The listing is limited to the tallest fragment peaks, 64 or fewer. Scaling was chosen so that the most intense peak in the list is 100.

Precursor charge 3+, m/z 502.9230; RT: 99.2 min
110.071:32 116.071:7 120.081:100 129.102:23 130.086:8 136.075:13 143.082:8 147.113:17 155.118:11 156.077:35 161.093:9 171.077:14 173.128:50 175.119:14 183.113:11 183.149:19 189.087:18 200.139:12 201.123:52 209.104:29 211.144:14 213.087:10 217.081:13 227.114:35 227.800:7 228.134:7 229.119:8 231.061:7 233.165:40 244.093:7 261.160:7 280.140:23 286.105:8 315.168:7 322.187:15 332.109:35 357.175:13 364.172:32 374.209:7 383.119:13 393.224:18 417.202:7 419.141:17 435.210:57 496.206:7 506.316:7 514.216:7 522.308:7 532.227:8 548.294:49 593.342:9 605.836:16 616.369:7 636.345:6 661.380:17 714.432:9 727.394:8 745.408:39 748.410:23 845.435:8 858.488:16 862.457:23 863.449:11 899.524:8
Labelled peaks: immonium H = 110.07, y1 = 156.08, a2 = 173.13, b2-H2O = 183.11, b2 = 201.12, y2-H2O = 209.10, y2 = 227.11, int AHA = 280.14, int LNS = 315.17, int IAH = 322.19, int TDD = 332.11, y3 = 364.17, int IAHA = 393.22, b4 = 417.20, int STDD = 419.14, y4 = 435.21, b5-H2O = 514.22, b5 = 532.23, y5 = 548.29, y6 = 661.38, y7 = 748.41, y8 = 862.46
Best candidate: LSTDDLNSLIAHAH
How sure: 99%
Monoisotopic mass: 1505.7474 Da; Backbone bonds with an ion: 11 of 13; Specificity: one end was not made by the enzyme; Order not fixed by the main ion series: L1-S2, T3-D4

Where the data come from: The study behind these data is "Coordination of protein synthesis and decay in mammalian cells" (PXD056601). Sample from Mus musculus. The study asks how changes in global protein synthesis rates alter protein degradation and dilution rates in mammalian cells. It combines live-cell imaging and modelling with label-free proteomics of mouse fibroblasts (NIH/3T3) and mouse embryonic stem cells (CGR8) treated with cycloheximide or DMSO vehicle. Proteolytic enzyme: trypsin. The fragmentation method was HCD, and the measurements were made on Orbitrap Exploris 480.